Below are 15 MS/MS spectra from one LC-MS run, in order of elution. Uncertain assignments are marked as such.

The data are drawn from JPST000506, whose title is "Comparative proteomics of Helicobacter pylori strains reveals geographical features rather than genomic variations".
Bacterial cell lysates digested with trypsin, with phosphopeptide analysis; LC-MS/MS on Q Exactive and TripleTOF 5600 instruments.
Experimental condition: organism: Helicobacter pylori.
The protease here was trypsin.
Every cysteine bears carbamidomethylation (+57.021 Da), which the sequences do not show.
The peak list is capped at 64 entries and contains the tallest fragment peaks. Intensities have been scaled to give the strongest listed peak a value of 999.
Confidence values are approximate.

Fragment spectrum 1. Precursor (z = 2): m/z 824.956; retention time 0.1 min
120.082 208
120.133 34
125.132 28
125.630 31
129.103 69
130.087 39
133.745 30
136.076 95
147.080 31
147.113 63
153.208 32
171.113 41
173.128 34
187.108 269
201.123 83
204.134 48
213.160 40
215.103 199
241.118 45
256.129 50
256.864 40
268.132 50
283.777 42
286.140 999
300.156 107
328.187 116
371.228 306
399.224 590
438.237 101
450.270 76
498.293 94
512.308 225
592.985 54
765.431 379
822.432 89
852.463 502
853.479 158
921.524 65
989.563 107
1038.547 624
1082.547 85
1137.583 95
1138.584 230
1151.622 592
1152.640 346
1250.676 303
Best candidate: unidentified

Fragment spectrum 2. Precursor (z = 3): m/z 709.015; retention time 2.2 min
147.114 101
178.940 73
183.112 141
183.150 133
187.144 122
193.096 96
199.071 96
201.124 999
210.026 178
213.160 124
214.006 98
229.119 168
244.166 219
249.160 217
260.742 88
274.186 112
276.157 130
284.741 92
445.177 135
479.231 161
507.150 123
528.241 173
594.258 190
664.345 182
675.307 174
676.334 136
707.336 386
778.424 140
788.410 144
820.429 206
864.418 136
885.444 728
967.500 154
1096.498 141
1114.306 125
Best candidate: YIGYVGAGTFEFLLDSNMK (prob. 0.90)
Fragment ions:
- y6, 707.34
- a2, 249.16
- y7, 820.43
- y5, 594.26
- y4, 479.23
- y8, 967.50
- y1, 147.11

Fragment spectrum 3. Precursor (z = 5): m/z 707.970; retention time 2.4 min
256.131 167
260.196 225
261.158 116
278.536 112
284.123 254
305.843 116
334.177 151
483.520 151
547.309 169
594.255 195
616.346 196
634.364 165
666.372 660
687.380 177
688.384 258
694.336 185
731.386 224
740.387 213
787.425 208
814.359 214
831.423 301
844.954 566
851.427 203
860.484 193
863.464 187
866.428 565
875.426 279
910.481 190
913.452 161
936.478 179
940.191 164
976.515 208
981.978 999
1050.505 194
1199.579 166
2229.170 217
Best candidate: DSVALDHFLIEHGINSVDIEGIGKNDLM(+15.99)NLLK (prob. 0.60)
Fragment ions:
- b18 2+, 981.98
- y12 2+, 666.37
- y15 2+, 844.95
- b16-NH3 2+, 866.43
- b15 2+, 831.42
- b3-H2O, 284.12
- y2, 260.20
- y14 2+, 787.43
- y8, 976.52
- y5, 634.36
- internal FL, 261.16

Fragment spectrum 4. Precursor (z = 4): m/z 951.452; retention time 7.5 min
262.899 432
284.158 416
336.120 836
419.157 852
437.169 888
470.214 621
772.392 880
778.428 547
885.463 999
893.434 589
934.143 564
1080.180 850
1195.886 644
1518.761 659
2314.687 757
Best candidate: GYDTIQANEMIGFKDDERDYSVAGEILEYYGIK (prob. 0.60)
Fragment ions:
- y7, 885.46
- b4, 437.17
- y6, 772.39
- b4-H2O, 419.16
- b3, 336.12

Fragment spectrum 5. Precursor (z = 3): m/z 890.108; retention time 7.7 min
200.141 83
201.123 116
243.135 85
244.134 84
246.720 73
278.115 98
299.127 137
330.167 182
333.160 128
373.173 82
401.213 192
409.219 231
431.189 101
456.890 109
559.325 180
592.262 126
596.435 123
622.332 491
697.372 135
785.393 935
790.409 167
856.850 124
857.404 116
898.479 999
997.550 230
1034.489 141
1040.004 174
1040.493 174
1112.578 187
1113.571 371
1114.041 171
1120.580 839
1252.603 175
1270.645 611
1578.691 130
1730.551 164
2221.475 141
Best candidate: SLELFAETMGSLNLKEDEFLPER (prob. 0.90)
Fragment ions:
- y3, 401.21
- b3, 330.17
- y18 2+, 1040.00
- b7, 790.41
- y8, 1034.49
- b2, 201.12

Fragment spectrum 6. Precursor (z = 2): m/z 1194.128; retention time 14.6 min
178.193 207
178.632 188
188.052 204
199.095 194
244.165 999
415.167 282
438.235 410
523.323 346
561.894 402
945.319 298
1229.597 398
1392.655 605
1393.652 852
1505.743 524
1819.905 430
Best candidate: GLGNILSNIIYEESLNDNAIPK (prob. 0.60)
Fragment ions:
- y2, 244.17
- y12 13C, 1393.65
- y12, 1392.66
- y13, 1505.74
- y16, 1819.91
- b5-NH3, 438.24
- y11, 1229.60

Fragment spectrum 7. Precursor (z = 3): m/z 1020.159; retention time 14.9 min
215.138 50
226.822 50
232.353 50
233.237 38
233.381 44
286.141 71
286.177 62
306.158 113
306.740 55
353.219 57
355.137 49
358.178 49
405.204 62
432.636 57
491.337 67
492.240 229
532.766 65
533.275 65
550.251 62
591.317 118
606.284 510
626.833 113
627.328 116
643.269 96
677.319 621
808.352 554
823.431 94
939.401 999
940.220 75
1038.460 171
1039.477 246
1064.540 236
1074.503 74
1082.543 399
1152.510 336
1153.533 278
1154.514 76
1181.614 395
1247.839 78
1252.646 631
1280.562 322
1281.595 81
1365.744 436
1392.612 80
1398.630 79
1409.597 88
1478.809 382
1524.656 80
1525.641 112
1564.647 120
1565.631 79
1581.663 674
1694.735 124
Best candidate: GVELSNHLTSAVALIGDEQNAMMANWMR (prob. 0.90)
Fragment ions:
- y7, 939.40
- y5, 677.32
- y6, 808.35
- y4, 606.28
- y3, 492.24
- y2, 306.16
- b3, 286.14

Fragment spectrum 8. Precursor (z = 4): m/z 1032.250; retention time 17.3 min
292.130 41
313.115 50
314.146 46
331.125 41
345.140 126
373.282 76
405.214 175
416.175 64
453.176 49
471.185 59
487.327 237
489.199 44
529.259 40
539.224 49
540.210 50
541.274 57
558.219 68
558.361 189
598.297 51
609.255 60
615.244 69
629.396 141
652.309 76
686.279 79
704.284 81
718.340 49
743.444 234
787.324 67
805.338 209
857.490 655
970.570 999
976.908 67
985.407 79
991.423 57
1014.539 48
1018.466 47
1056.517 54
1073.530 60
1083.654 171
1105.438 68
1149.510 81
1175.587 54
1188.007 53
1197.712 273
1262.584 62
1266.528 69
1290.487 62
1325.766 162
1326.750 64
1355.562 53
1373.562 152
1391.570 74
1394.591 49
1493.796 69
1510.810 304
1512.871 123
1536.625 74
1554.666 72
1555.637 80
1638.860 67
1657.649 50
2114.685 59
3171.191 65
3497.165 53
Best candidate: DGTSGASGATGSNGQTYSQNAIQYLQDQQNILNNAANLLK (prob. 0.90)
Fragment ions:
- y9, 970.57
- y8, 857.49
- y11, 1197.71
- y4, 487.33
- y7, 743.44
- b10, 805.34
- y5, 558.36
- internal IQY, 405.21
- y10, 1083.65
- y12, 1325.77
- y6, 629.40
- b9, 704.28
- b9-H2O, 686.28
- y3, 373.28
- b8-H2O, 615.24
- b7-H2O, 558.22
- b10-H2O, 787.32
- b6-H2O, 471.19
- internal QNA, 314.15
- b6, 489.20
- internal QY, 292.13

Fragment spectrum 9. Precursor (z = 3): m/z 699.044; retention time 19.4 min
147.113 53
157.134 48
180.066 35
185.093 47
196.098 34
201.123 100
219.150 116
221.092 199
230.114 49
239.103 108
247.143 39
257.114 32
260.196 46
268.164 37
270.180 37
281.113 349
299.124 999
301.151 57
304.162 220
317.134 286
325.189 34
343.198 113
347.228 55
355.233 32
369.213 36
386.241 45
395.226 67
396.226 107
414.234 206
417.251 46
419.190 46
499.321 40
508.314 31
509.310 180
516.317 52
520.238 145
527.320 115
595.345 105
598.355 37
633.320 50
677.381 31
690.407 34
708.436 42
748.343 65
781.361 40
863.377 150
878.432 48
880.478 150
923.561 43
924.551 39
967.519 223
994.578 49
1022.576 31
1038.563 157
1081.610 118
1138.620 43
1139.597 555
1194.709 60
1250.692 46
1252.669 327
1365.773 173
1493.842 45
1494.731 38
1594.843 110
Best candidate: IEQEKQNIREHLETSLK (prob. 0.90)
Fragment ions:
- y7 2+, 414.23
- a3, 343.20
- y3, 347.23
- y1, 147.11
- y2, 260.20
- y6, 690.41

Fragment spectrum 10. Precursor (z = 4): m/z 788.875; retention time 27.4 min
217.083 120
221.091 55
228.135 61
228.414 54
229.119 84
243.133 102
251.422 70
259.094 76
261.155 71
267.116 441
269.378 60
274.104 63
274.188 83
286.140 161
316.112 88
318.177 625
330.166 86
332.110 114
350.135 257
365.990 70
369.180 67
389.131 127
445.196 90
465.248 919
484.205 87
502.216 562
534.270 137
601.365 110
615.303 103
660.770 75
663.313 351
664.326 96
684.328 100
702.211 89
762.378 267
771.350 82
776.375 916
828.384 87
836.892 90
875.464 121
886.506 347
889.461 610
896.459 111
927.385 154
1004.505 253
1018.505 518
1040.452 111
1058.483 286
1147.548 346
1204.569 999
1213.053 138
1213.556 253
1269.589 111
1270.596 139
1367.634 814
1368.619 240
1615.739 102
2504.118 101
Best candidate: not identified

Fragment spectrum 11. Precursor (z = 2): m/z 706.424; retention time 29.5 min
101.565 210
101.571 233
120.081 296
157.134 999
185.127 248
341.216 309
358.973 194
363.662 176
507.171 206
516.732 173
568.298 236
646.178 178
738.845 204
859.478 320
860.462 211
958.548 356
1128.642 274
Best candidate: AIVGLVEILDELK (prob. 0.90)
Fragment ions:
- a2, 157.13
- y8, 958.55
- y7, 859.48
- b4, 341.22
- y10, 1128.64
- b2, 185.13

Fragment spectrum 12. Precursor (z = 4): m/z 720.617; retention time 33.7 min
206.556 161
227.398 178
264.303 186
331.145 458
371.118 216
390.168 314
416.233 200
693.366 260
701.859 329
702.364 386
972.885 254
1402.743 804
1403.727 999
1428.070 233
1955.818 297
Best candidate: unknown

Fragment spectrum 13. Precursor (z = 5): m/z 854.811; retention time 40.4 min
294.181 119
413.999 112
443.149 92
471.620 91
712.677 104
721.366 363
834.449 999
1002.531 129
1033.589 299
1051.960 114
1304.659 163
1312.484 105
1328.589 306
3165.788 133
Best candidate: VAGEHNILPASTNPTIPFTVNTEAEHMDMLMVCHHLDK (prob. 0.60)
Fragment ions:
- b8, 834.45
- b7, 721.37
- b13, 1304.66
- b10, 1002.53

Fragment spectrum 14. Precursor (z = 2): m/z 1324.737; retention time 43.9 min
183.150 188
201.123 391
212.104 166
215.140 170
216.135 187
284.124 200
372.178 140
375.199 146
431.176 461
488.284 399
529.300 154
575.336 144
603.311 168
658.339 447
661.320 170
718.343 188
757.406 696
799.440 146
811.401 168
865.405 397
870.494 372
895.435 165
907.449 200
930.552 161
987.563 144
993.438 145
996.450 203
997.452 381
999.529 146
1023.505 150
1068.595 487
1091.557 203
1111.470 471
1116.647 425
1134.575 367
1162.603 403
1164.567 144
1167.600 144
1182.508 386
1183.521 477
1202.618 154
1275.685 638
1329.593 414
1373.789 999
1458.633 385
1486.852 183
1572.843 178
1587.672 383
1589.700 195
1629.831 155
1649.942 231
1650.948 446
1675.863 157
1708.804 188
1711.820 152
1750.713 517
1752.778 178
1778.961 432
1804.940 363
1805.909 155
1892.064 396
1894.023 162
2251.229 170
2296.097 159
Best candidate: AISKEEVLEYIGSLSVLELSELVK (prob. 0.90)
Fragment ions:
- y13, 1373.79
- b7, 757.41
- b11, 1275.69
- b6, 658.34
- y15 13C, 1650.95
- y16, 1778.96
- y10, 1116.65
- b10, 1162.60
- y17, 1892.06
- b8, 870.49
- y15, 1649.94
- y14, 1486.85
- y8, 930.55
- b5, 529.30
- b9, 999.53
- y5, 575.34
- y18-NH3 2+, 987.56

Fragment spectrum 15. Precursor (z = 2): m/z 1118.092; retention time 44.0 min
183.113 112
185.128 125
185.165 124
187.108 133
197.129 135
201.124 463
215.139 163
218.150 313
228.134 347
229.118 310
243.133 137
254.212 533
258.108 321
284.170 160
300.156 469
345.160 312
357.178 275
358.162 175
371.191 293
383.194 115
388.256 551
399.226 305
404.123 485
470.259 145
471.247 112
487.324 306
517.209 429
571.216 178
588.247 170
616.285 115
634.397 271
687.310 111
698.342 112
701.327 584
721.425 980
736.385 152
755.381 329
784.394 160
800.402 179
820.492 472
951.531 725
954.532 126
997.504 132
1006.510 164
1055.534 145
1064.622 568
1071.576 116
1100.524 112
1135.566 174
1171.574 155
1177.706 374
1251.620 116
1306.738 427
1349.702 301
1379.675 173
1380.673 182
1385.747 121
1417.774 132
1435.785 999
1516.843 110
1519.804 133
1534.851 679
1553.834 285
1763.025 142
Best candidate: ALCENLVEELLMVSFVGIAK (prob. 0.99)
Fragment ions:
- y13, 1435.79
- y7, 721.43
- y9, 951.53
- y14, 1534.85
- b6, 701.33
- y10, 1064.62
- y4, 388.26
- internal CEN, 404.12
- y8, 820.49
- y2-NH3, 201.12
- internal LCEN, 517.21
- y12, 1306.74
- y11, 1177.71
- internal NL, 228.13
- y2, 218.15
- b3, 345.16
- internal VE, 229.12
- y5, 487.32
- internal ENL, 357.18
- y6, 634.40
- b7, 800.40
- b5-NH3, 571.22
- internal VEE, 358.16
- b5, 588.25
- internal EL-CO, 215.14
- b10, 1171.57
- internal EL, 243.13
- internal VS, 187.11
- y13-H2O, 1417.77
- b2, 185.13
- internal LVEE, 471.25
- y14-H2O, 1516.84